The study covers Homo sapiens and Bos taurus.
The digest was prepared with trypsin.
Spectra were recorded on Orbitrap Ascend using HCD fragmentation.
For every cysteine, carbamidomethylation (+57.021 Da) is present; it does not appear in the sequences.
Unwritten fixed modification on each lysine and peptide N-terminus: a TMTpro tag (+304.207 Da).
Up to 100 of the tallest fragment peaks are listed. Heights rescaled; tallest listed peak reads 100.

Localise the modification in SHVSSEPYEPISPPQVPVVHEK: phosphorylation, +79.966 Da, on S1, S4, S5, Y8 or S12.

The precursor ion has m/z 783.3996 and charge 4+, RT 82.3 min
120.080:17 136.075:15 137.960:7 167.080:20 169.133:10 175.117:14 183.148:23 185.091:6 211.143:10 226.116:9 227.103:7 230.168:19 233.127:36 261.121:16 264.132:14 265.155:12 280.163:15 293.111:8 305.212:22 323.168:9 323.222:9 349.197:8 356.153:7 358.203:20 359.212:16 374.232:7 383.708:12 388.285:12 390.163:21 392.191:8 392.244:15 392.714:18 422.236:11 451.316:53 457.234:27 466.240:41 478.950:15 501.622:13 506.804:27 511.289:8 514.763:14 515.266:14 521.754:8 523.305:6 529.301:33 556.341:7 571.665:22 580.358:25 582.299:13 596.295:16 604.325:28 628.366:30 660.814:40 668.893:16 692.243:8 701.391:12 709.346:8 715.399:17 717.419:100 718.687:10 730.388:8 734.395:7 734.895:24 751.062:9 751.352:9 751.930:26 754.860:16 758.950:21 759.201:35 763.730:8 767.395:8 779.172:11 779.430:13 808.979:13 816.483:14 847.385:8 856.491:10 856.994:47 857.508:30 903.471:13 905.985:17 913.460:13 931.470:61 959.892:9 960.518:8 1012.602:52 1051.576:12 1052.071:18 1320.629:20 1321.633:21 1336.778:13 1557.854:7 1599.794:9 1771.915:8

The signal assigned to y_13³⁺ at 604.325, b_9²⁺ at 660.814 and b_9 at 1320.629 is compatible with S12 and not with Y8. S12, not S5, is consistent with b_6²⁺ at 466.240, b_9²⁺ at 660.814 and b_6 at 931.470. The ion evidence from b_6²⁺ at 466.240, b_9²⁺ at 660.814 and b_6 at 931.470 matches a modified S12 and not a modification on S4. Modified at S12: SHVSSEPYEPIS[Phospho]PPQVPVVHEK.

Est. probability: 99%
Assignments:
y_1	451.316
y_2	580.358
y_3	717.419
y_3²⁺	359.212
y_4	816.483
y_6	1012.602
y_6²⁺	506.804
y_7²⁺	556.341
y_9	1336.778
y_9²⁺	668.893
y_13²⁺	905.985
y_13³⁺	604.325
b_1	392.244
b_2	529.301
b_2²⁺	265.155
b_3	628.366
b_4	715.399
b_4²⁺	358.203
b_6	931.470
b_6²⁺	466.240
b_7²⁺	514.763
b_8²⁺	596.295
b_9	1320.629
b_9²⁺	660.814
b_10²⁺	709.346
y_11-H3PO4²⁺	751.930
y_13-H3PO4²⁺	856.994
y_16-H3PO4²⁺	1051.576
b_2-H2O	511.289
b_4-H2O²⁺	349.197
b_5-H2O²⁺	392.714
b_6-H2O	913.460
b_6-H2O²⁺	457.234
b_12-H3PO4	1599.794
a_6	903.471
internal PI-CO	183.148
internal PI	211.143
internal PQ	226.116
internal EP	227.103
internal PY-CO	233.127
internal PY	261.121
internal YE	293.111
internal PPQ	323.168
internal EPY	390.163
internal PPQV	422.236
Imm-Y	136.075
intact tag	305.212
b_7²⁺ iso1	515.266
y_16-H3PO4²⁺ iso1	1052.071
b_9 iso1	1321.633